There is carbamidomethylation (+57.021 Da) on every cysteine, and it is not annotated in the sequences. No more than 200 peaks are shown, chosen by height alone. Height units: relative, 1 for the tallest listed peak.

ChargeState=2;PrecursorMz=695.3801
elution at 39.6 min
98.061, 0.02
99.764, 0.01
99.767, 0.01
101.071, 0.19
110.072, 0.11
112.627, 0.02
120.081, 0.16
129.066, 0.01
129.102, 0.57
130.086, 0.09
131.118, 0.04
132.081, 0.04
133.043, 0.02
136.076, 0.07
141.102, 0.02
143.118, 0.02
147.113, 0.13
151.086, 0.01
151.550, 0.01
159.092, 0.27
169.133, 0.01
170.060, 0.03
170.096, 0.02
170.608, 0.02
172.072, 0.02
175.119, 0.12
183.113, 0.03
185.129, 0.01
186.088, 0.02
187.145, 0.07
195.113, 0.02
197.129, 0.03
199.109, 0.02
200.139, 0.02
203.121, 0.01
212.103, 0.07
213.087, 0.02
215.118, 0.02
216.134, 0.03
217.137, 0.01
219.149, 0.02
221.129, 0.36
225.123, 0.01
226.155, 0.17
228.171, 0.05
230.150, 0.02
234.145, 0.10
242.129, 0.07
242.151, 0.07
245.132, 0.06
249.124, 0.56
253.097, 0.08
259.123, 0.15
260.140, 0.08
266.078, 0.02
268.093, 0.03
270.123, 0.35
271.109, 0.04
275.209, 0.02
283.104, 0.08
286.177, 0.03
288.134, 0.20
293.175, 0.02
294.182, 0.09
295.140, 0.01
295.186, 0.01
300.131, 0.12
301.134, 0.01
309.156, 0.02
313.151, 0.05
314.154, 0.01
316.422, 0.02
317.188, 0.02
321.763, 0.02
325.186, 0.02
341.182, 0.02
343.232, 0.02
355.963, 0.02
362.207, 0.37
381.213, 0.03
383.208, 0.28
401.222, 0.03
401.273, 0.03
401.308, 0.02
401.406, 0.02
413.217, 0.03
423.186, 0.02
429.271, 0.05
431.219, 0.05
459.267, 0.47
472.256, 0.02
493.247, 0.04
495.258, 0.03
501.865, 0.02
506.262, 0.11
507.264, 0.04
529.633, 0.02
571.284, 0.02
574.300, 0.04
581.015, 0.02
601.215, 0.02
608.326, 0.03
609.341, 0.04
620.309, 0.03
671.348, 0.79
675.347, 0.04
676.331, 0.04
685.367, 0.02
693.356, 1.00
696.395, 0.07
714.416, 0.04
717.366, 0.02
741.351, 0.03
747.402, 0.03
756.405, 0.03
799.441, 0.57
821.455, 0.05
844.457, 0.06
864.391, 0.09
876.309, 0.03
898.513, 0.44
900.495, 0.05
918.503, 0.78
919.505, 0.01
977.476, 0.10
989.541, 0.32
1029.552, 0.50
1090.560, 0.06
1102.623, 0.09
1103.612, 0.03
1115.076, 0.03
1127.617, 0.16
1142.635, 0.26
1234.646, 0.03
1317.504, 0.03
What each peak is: 147.113 (y1), 234.145 (y2), 381.213 (y3), 495.258 (y4), 693.356 (y6), 821.455 (y7), 918.503 (y8), 989.541 (y9), 1102.623 (y10), 288.134 (b2), 401.222 (b3), 472.256 (b4), 129.102 (y1-H2O), 130.086 (y1-NH3), 216.134 (y2-H2O), 675.347 (y6-H2O), 676.331 (y6-NH3), 900.495 (y8-H2O), 270.123 (b2-H2O), 383.208 (b3-H2O), 260.140 (a2), 286.177 (internal TIA), 295.140 (internal PTN-H2O), 313.151 (internal PTN), 685.367 (internal PKPTNF), 120.081 (Imm-F), 159.092 (Imm-W), 217.137 (y2-H2O isotope), 314.154 (internal PTN isotope), 919.505 (y8 isotope)
Interpretation: WTIAPKPTNFSK [very strong, 99%]
Mods: none; Precursor mass error: +0.3 ppm; Matched intensity: 37%; Species: Schistosoma mansoni; Stretches of unproven order: W1-T2, P7-T8

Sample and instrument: The specimen is from Schistosoma mansoni. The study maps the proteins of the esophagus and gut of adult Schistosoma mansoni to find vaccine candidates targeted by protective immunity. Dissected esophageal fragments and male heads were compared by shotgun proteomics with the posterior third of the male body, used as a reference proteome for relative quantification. The digest was prepared with trypsin.